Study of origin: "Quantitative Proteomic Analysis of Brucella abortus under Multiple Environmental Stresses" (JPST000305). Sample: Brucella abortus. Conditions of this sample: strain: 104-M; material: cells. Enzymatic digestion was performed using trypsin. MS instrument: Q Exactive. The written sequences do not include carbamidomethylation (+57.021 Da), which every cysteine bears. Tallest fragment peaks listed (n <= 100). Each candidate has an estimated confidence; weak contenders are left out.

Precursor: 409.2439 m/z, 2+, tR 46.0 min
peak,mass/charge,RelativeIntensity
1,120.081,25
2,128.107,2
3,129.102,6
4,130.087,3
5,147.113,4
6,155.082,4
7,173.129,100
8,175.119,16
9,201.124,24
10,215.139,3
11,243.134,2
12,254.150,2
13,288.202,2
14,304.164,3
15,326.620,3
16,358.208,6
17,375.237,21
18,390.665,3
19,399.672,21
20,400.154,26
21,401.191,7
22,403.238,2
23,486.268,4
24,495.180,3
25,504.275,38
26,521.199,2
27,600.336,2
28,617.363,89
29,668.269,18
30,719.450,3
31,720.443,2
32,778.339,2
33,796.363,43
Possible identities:
1. SLLESLR - 0.99
Modifications: none | Chemical formula: C35H64N10O12 | Intensity explained: 62% | Cleavages seen: 5 of 6 | Source protein: Transcriptional regulator OxyR, hypothetical (BruAb2_0521, Q578J4) | Protein's organism: Brucella abortus | Neutral mass: 816.473 Da | Order not fixed by the main ion series: S1-L2
Marked peaks: {"a2": 173.129, "y1": 175.119, "b2": 201.124, "internal LE-CO": 215.139, "internal LE": 243.134, "y2": 288.202, "y3-NH3": 358.208, "y3": 375.237, "y4-H2O": 486.268, "y4": 504.275, "y5-NH3": 600.336, "y5": 617.363}